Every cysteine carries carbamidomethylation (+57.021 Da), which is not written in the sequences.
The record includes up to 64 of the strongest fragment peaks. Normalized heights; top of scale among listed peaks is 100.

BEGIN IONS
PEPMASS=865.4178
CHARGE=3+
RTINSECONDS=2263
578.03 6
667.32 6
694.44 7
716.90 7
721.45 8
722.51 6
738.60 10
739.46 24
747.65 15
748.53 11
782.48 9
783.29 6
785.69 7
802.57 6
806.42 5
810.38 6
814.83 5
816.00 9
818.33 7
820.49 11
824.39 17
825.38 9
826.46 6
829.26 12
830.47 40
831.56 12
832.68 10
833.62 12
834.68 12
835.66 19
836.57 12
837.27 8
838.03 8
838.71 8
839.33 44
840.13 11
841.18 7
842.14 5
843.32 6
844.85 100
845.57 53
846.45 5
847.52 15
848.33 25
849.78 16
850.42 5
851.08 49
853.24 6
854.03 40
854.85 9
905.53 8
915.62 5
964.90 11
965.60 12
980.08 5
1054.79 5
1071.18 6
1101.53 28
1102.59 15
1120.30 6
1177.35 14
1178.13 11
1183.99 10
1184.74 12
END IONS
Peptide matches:
  QLNMAQIITSAGPDPVAITTESVGK, carrying an iron(III) ion in place of three protons (+52.911 Da) at an undetermined site	weak
Measured neutral mass: 2593.232 Da
Peak labels: 721.45 (y(7)), 905.53 (y(9)), 1101.53 (y(11)), 1054.79 (y(21)^2+), 1120.30 (y(22)^2+), 1177.35 (y(23)^2+), 845.57 (b(16)^2+), 747.65 (b(14)^2+ or y(15)^2+), 782.48 (b(7)-17 or y(16)-18^2+), 1102.59 (y(11) M+1)

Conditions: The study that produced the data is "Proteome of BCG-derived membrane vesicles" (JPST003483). Source species: Mycobacterium tuberculosis variant bovis BCG. Sample conditions: strain: BCG; material: membrane vesicles; extract: SDS-PAGE in-gel tryptic digest. For digestion, trypsin was used. The experiment used LTQ Orbitrap Velos Pro as its mass spectrometer. Fragment m/z values are accurate only to about 0.5.